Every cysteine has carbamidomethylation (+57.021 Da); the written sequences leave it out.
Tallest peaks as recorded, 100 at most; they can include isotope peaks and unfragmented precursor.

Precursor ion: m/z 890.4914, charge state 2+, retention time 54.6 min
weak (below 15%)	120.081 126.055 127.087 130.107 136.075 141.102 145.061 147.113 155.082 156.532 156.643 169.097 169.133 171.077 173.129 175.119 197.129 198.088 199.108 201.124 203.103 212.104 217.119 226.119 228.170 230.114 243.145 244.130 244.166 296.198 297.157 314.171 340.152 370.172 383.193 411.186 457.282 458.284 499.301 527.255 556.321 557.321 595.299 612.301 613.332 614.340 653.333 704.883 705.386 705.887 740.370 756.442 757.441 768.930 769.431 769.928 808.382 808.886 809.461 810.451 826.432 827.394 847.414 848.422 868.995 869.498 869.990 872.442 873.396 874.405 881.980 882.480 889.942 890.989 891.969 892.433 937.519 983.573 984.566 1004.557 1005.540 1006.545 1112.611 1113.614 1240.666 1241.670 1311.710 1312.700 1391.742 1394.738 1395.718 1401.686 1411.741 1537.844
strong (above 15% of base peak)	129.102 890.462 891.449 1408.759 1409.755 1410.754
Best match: (carb)-TVKPAQENISLGPQVR
Certainty: probable
Elemental formula: C76H130N24O25
Calculated monoisotopic mass: 1778.9639 Da
Mass error: +2.4 ppm
Share of listed intensity explained: 39%
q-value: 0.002
Order not fixed by the main ion series: N8-I9, S10-L11, P13-V15
Labelled peaks: b1 (145.061); y1 (175.119); b2-H2O (226.119); b2 (244.130); int(PAQ) (297.157); y4 (499.301); y5 (556.321); y5 M+1 (557.321); y13 2+ (704.883); y13 2+ M+1 (705.386); y13 2+ M+2 (705.887); y7 (756.442); y7 M+1 (757.441); y14 2+ (768.930); y14 2+ M+1 (769.431); y14 2+ M+2 (769.928); y15-H2O 2+ (809.461); p-NH3 2+ (881.980); p-NH3 2+ M+1 (882.480); y9 (983.573); y10 (1112.611); y10 M+1 (1113.614); y11 (1240.666); y11 M+1 (1241.670); y12 (1311.710); y13-NH3 (1391.742); y13 (1408.759); y13 M+1 (1409.755); y13 M+2 (1410.754)

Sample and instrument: Source species: Sporothrix sp. The proteins had been digested by trypsin. Which instrument and fragmentation? Orbitrap Exploris 480 and HCD.